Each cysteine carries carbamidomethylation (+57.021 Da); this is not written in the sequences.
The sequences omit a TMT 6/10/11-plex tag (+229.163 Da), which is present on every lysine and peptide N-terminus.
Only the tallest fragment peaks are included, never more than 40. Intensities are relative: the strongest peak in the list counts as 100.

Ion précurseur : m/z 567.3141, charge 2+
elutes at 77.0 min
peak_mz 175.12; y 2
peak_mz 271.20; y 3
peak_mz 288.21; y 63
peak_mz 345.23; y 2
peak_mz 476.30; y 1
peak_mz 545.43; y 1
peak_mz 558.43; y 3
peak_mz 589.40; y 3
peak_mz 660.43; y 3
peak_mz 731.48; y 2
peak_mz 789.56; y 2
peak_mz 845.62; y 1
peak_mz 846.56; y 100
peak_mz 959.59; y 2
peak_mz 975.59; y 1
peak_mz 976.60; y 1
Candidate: DMLAADLR
Chance of being right: 99%
PTMs: only the fixed ones
Chemical formula: C45[13C]4H85N12[15N]O15S
Calculated mass: 1132.6113 Da
Cleavages seen: 7 of 7
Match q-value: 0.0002
From protein: Protein mono-ADP-ribosyltransferase PARP16 (PARP16, Q8N5Y8)
Position in protein: 16-23
Protein's organism: Homo sapiens
Order not shown by the fragments: none
Peak annotations: y(1) (175.12) | y(2)-NH3 (271.20) | y(2) (288.21) | b(1) (345.23) | b(2) (476.30) | prec-H2O++ (558.43) | b(3) (589.40) | b(4) (660.43) | b(5) (731.48) | b(6) (846.56) | b(7) (959.59)

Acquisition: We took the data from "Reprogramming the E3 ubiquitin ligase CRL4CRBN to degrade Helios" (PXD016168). Sample from Homo sapiens. Experimental condition: run type: fraction series; strain: Jurkat; material: cells; health: T-cell acute lymphoblastic leukemia cell line; time: 4 hours; tmt channels: vehicle (DMSO) x3, ALV1 1 µM, ALV2 1 µM; fraction: 19. Digested with trypsin. Instrument: Orbitrap Fusion Lumos, CID. MS2 resolution: low (0.5 m/z tolerance).